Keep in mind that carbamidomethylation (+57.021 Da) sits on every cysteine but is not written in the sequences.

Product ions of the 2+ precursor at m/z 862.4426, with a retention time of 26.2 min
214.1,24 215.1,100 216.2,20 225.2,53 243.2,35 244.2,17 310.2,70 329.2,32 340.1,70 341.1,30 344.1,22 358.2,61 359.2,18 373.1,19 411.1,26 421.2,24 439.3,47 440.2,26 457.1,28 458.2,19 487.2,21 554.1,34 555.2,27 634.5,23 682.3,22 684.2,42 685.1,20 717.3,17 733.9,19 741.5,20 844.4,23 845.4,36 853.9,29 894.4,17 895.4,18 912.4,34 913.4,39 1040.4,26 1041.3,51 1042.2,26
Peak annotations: y2+ +YK (310.2), y3+ +E (439.3), y4+ +D (554.1), y5+ +K (682.3), y7+ +TE (912.4), y8+ +K (1040.4), y12++ (741.5), b2+ +EL (243.2), b3+ +D (358.2), b4+ +V (457.1), b6+ +NI (684.2), b8+ +KT (913.4), y3-H2O+ (421.2), y7-H2O+ (894.4), b3-H2O+ (340.1), b8-H2O+ (895.4), a2+ (215.1), y10++ or b11-H2O++ (634.5), b3+ isotope (359.2), b6+ isotope (685.1)
Putative peptide: ELDVNIKTEKDEYK
ID confidence: 99%
Other possibilities: none close
PTMs: none
Molecular formula: C75H122N18O28
Calculated monoisotopic mass: 1722.8676 Da
Precursor error: +1.8 ppm
Matched intensity: 58%
Observed mass: 1722.871 Da

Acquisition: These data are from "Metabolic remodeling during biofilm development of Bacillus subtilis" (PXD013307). Sample source (organism): Bacillus subtilis subsp. subtilis NCIB 3610 = ATCC 6051 = DSM 10. Conditions of this sample: strain: NCIB 3610; material: pellicle biofilm cells; time: 28 h. The proteins underwent trypsin digestion. Frag. method: HCD. Fragment masses are of low resolution, good to about 0.5 m/z.